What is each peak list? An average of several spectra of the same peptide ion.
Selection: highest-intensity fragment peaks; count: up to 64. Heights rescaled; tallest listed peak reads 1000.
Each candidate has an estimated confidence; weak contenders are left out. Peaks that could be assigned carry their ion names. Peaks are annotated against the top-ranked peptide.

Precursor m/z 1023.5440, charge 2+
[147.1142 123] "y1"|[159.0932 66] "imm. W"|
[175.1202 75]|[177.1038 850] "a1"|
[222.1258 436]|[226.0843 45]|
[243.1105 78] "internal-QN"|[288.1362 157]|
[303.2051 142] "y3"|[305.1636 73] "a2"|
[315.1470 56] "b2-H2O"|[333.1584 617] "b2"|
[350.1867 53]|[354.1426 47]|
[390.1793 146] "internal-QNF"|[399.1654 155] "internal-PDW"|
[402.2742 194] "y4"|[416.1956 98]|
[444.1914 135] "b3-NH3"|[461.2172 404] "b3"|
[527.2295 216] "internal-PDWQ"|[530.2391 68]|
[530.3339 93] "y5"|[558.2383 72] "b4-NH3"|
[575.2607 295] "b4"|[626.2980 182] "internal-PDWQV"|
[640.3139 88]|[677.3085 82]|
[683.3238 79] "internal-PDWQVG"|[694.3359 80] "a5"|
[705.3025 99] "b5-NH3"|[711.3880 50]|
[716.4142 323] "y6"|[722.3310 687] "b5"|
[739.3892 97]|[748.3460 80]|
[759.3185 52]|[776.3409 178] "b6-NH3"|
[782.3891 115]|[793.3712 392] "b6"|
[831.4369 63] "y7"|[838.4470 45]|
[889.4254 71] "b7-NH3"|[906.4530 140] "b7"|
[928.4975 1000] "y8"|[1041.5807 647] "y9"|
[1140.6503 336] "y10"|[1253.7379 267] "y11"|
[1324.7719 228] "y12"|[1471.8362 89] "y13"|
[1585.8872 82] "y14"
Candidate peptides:
1) (cam)-FQQNFALVLPDWQVGVK: secure
Mods: carbamidomethylation on the N-terminus; Chemical formula: C97H144N24O25; Calculated mass: 2045.0734 Da; Backbone bonds with an ion: 14 of 16; Source protein: dTDP-4-dehydrorhamnose reductase (rfbD, P37760)

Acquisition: Origin (species): Escherichia coli. Fragmentation mode: HCD.